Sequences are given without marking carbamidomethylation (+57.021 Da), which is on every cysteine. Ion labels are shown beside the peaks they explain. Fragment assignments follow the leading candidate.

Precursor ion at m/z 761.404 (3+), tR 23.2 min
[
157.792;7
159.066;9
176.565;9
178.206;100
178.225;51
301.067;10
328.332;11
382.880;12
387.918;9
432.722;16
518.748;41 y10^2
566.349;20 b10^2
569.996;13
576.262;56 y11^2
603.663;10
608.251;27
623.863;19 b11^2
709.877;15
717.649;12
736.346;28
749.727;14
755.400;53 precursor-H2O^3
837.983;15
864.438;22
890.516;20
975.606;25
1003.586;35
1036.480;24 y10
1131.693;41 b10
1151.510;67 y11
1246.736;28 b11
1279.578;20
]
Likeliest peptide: LPKKLHTDVVDNGGNFSVGER
Confidence in the match: uncertain
Measured neutral mass: 2281.190 Da

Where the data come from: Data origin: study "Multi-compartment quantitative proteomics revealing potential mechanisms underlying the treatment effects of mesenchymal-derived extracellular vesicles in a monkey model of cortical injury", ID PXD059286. Species sampled: Macaca mulatta. Experimental condition: material: depleted plasma; health: cortical injury of primary motor cortex; time: 14 days after injury (before second infusion). For digestion, trypsin was used. Instrument = Orbitrap Fusion Lumos; fragmentation = HCD.